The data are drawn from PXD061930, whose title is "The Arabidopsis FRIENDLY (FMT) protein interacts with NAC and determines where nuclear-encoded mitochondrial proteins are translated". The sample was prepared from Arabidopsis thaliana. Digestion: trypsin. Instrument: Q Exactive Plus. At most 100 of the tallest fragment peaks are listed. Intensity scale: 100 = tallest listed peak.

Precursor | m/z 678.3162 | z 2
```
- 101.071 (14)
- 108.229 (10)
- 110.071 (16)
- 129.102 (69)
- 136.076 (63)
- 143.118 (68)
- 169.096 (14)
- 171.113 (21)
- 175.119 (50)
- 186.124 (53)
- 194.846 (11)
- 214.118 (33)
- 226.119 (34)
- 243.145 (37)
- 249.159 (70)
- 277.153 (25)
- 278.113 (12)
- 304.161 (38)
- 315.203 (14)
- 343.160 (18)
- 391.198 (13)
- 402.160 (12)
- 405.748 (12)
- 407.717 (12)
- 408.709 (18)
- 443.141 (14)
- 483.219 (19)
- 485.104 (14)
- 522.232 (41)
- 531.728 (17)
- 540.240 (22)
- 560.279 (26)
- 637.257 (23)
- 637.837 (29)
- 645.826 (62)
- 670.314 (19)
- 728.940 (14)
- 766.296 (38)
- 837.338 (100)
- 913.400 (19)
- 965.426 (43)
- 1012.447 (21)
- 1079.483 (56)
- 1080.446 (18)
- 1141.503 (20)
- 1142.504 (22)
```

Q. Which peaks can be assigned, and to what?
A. 837.34 = y7, 249.16 = a2, 136.08 = imm(Y), 1079.48 = y9, 175.12 = y1, 965.43 = y8, 522.23 = y4, 766.30 = y6, 304.16 = y2, 243.15 = int NK, 277.15 = b2, 637.26 = y5, 540.24 = y9 2+, 483.22 = y8 2+, 531.73 = y9-NH3 2+, 391.20 = b3, 278.11 = int YN

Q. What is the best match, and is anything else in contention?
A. {"LYNKAEDSMER": 0.99}

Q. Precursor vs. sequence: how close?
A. The expected m/z is 678.3166, making the error -0.6 ppm.

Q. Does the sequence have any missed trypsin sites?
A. 1 missed, following K4.

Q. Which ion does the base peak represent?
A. It is y7 at m/z 837.338: the last 7 residues (AEDSMER), charge 1+.

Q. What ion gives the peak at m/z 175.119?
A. The ion y1 accounts for m/z 175.119: the last residue (R), charge 1+.